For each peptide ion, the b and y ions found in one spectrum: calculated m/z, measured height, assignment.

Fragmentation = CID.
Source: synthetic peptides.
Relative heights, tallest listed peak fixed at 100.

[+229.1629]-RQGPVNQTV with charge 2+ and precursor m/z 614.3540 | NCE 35
[219.134, 4] [y2]
[334.706, 3] [b4 2+]
[347.193, 1] [y3]
[384.240, 6] [b5 2+]
[386.271, 10] [b1]
[441.261, 24] [b6 2+]
[461.235, 4] [y4]
[505.291, 66] [b7 2+]
[514.330, 19] [b2]
[555.815, 100] [b8 2+]
[560.304, 2] [y5]
[571.351, 9] [b3]
[657.357, 4] [y6]
[668.404, 2] [b4]
[714.378, 5] [y7]
[767.473, 18] [b5]
[842.437, 2] [y8]
[881.515, 14] [b6]
[1009.574, 9] [b7]

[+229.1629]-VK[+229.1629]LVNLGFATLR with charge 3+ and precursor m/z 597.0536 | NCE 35
[175.119, 6] [y1]
[230.648, 19] [y4 2+]
[329.239, 15] [b1]
[343.752, 29] [b2 2+]
[389.251, 5] [y3]
[400.294, 61] [b3 2+]
[449.828, 100] [b4 2+]
[460.288, 10] [y4]
[506.850, 77] [b5 2+]
[563.392, 48] [b6 2+]
[591.902, 44] [b7 2+]
[607.356, 11] [y5]
[664.378, 55] [y6]
[665.437, 63] [b8 2+]
[686.497, 5] [b2]
[700.955, 40] [b9 2+]
[730.961, 45] [y11 2+]
[751.479, 66] [b10 2+]
[777.462, 23] [y7]
[799.581, 13] [b3]
[808.021, 18] [b11 2+]
[891.505, 52] [y8]
[898.649, 3] [b4]
[990.573, 8] [y9]
[1012.692, 3] [b5]
[1103.657, 6] [y10]

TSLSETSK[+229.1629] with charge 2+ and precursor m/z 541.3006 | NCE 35
[189.087, 3] [b2]
[302.171, 8] [b3]
[347.203, 1] [y4 2+]
[376.276, 65] [y1]
[389.203, 18] [b4]
[390.719, 4] [y5 2+]
[447.261, 51] [y6 2+]
[463.308, 98] [y2]
[490.777, 5] [y7 2+]
[518.246, 39] [b5]
[564.355, 100] [y3]
[619.293, 20] [b6]
[693.398, 31] [y4]
[706.325, 11] [b7]
[780.430, 55] [y5]
[893.514, 5] [y6]

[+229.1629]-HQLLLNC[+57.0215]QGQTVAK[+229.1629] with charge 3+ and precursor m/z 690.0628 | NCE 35
[248.147, 9] [b2 2+]
[304.690, 2] [b3 2+]
[361.232, 3] [b4 2+]
[367.229, 3] [b1]
[376.276, 30] [y1]
[388.247, 1] [y5 2+]
[416.758, 1] [y6 2+]
[417.774, 3] [b5 2+]
[447.313, 100] [y2]
[474.795, 7] [b6 2+]
[480.787, 3] [y7 2+]
[495.288, 5] [b2]
[546.381, 43] [y3]
[554.810, 9] [b7 2+]
[560.803, 5] [y8 2+]
[608.372, 14] [b3]
[617.824, 11] [y9 2+]
[618.840, 21] [b8 2+]
[647.429, 66] [y4]
[674.366, 39] [y10 2+]
[711.380, 66] [b10 2+]
[721.456, 17] [b4]
[730.908, 8] [y11 2+]
[761.904, 51] [b11 2+]
[775.488, 10] [y5]
[787.450, 6] [y12 2+]
[811.438, 58] [b12 2+]
[832.509, 25] [y6]
[834.540, 25] [b5]
[846.956, 26] [b13 2+]
[851.480, 4] [y13 2+]
[948.583, 11] [b6]
[960.568, 5] [y7]
[1108.614, 3] [b7]
[1120.598, 2] [y8]
[1236.672, 3] [b8]
[1293.693, 2] [b9]

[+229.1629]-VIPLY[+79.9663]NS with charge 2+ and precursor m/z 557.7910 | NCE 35
[220.093, 14] [y2]
[329.239, 12] [b1]
[442.323, 100] [b2]
[463.122, 15] [y3]
[539.375, 74] [b3]
[576.207, 6] [y4]
[652.460, 47] [b4]
[673.259, 62] [y5]
[786.343, 1] [y6]
[895.489, 58] [b5]
[1009.532, 3] [b6]

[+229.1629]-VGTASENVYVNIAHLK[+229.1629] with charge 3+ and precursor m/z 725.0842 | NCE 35
[313.713, 20] [y3 2+]
[329.239, 5] [b1]
[349.232, 7] [y4 2+]
[376.276, 64] [y1]
[386.260, 3] [b2]
[405.774, 4] [y5 2+]
[462.795, 13] [y6 2+]
[487.308, 5] [b3]
[489.360, 68] [y2]
[512.329, 6] [y7 2+]
[558.345, 13] [b4]
[593.861, 11] [y8 2+]
[626.419, 91] [y3]
[643.395, 4] [y9 2+]
[645.377, 10] [b5]
[697.456, 100] [y4]
[700.417, 12] [y10 2+]
[764.938, 2] [y11 2+]
[774.419, 16] [b6]
[808.454, 3] [y12 2+]
[810.540, 13] [y5]
[842.946, 44] [b14 2+]
[843.972, 23] [y13 2+]
[888.462, 34] [b7]
[894.496, 4] [y14 2+]
[899.488, 35] [b15 2+]
[923.007, 16] [y15 2+]
[924.583, 39] [y6]
[987.531, 64] [b8]
[1023.651, 13] [y7]
[1150.594, 21] [b9]
[1186.715, 7] [y8]
[1249.663, 12] [b10]
[1363.706, 7] [b11]
[1476.790, 6] [b12]
[1547.827, 11] [b13]

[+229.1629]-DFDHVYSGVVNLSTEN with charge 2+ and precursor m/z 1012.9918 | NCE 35
[345.197, 5] [b1]
[363.151, 2] [y3]
[450.183, 3] [y4]
[492.266, 2] [b2]
[563.267, 3] [y5]
[575.772, 15] [b8 2+]
[607.292, 28] [b3]
[625.306, 29] [b9 2+]
[674.840, 25] [b10 2+]
[677.310, 6] [y6]
[709.849, 3] [y13 2+]
[731.862, 66] [b11 2+]
[744.351, 23] [b4]
[767.363, 1] [y14 2+]
[776.378, 6] [y7]
[788.404, 100] [b12 2+]
[831.920, 23] [b13 2+]
[840.897, 1] [y15 2+]
[843.420, 52] [b5]
[875.447, 2] [y8]
[882.444, 4] [b14 2+]
[932.468, 5] [y9]
[946.965, 48] [b15 2+]
[1093.515, 10] [b7]
[1150.537, 8] [b8]
[1182.564, 8] [y11]
[1249.605, 44] [b9]
[1281.632, 1] [y12]
[1348.673, 45] [b10]
[1418.691, 4] [y13]
[1462.716, 13] [b11]
[1575.800, 10] [b12]
[1662.833, 2] [b13]
[1680.786, 2] [y15]

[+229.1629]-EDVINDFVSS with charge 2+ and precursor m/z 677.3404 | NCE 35
[292.150, 4] [y3]
[439.219, 4] [y4]
[554.246, 8] [y5]
[573.308, 15] [b3]
[668.289, 100] [y6]
[686.392, 54] [b4]
[781.373, 8] [y7]
[800.435, 12] [b5]
[915.462, 42] [b6]
[1062.531, 46] [b7]
[1161.599, 58] [b8]

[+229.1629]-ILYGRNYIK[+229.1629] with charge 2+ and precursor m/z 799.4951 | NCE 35
[343.254, 57] [b1]
[376.276, 100] [y1]
[416.766, 4] [b5 2+]
[456.338, 59] [b2]
[473.787, 14] [b6 2+]
[489.360, 27] [y2]
[490.298, 12] [y6 2+]
[555.319, 23] [b7 2+]
[571.830, 8] [y7 2+]
[611.861, 21] [b8 2+]
[619.402, 42] [b3]
[628.372, 24] [y8 2+]
[652.423, 32] [y3]
[676.423, 14] [b4]
[766.466, 67] [y4]
[832.524, 33] [b5]
[922.567, 7] [y5]
[946.567, 13] [b6]
[979.589, 55] [y6]
[1109.630, 29] [b7]
[1142.652, 67] [y7]
[1222.715, 77] [b8]
[1255.736, 90] [y8]

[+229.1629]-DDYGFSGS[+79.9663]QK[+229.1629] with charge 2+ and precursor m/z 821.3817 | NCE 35
[345.197, 23] [b1]
[376.276, 32] [y1]
[460.224, 100] [b2]
[504.334, 67] [y2]
[510.242, 2] [y7 2+]
[591.773, 3] [y8 2+]
[623.287, 20] [b3]
[649.287, 3] [y9 2+]
[671.333, 8] [y3]
[680.309, 17] [b4]
[728.354, 20] [y4]
[827.377, 18] [b5]
[914.409, 10] [b6]
[962.455, 6] [y6]
[971.431, 11] [b7]
[1019.476, 16] [y7]
[1182.539, 46] [y8]
[1266.488, 1] [b9]
[1297.566, 17] [y9]

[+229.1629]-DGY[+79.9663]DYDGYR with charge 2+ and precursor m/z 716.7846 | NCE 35
[338.182, 4] [y2]
[345.197, 44] [b1]
[395.204, 88] [y3]
[402.219, 2] [b2]
[510.231, 5] [y4]
[516.179, 2] [y7 2+]
[544.690, 1] [y8 2+]
[645.248, 5] [b3]
[673.294, 58] [y5]
[760.275, 61] [b4]
[788.321, 2] [y6]
[923.339, 9] [b5]
[1031.351, 1] [y7]
[1038.365, 100] [b6]
[1088.372, 48] [y8]
[1095.387, 8] [b7]
[1258.450, 11] [b8]

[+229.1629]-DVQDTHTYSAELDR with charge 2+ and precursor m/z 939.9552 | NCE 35
[290.146, 1] [y2]
[345.197, 18] [b1]
[403.230, 9] [y3]
[444.266, 10] [b2]
[513.756, 1] [b7 2+]
[532.273, 3] [y4]
[572.324, 14] [b3]
[595.288, 2] [b8 2+]
[603.310, 5] [y5]
[638.804, 6] [b9 2+]
[674.323, 2] [b10 2+]
[687.351, 100] [b4]
[690.342, 11] [y6]
[718.326, 1] [y12 2+]
[738.844, 9] [b11 2+]
[767.860, 11] [y13 2+]
[788.399, 14] [b5]
[795.386, 3] [b12 2+]
[852.899, 7] [b13 2+]
[853.405, 19] [y7]
[925.458, 7] [b6]
[954.453, 16] [y8]
[1026.505, 5] [b7]
[1091.512, 17] [y9]
[1189.569, 7] [b8]
[1192.559, 78] [y10]
[1276.601, 2] [b9]
[1307.586, 17] [y11]
[1347.638, 2] [b10]
[1435.645, 7] [y12]
[1476.680, 7] [b11]
[1534.713, 18] [y13]
[1589.765, 2] [b12]
[1704.791, 29] [b13]